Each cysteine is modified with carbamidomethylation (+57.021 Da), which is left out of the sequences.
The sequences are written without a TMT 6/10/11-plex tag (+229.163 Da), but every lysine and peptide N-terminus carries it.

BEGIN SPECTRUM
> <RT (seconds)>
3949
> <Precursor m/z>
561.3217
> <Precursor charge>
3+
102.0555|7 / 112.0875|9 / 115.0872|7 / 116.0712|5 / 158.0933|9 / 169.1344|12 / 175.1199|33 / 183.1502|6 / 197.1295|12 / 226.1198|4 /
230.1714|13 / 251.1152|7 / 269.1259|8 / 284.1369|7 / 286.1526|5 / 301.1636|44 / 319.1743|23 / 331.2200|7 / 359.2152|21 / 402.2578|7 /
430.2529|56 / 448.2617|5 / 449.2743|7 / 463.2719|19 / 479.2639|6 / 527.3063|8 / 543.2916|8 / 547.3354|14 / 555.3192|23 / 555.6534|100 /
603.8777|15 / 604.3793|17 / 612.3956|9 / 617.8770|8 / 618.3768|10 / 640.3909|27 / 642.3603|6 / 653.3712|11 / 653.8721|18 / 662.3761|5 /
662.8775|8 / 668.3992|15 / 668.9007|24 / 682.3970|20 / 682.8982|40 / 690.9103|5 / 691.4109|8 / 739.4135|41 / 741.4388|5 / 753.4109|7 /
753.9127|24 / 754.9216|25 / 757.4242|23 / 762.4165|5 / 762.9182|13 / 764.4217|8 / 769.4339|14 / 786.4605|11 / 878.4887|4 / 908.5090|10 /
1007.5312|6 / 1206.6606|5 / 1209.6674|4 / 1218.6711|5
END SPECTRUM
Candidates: not identified
Neutral mass: 1680.943 Da

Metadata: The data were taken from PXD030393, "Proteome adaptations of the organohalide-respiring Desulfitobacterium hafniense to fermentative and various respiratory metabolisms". The sample was sourced from Desulfitobacterium hafniense DCB-2. The sample: strain: DCB-2; material: cells; extract: OFF-Gel peptide fraction; fraction: 02. The protein sample was treated with trypsin for digestion. Instrument = Orbitrap Fusion Lumos; fragmentation = HCD.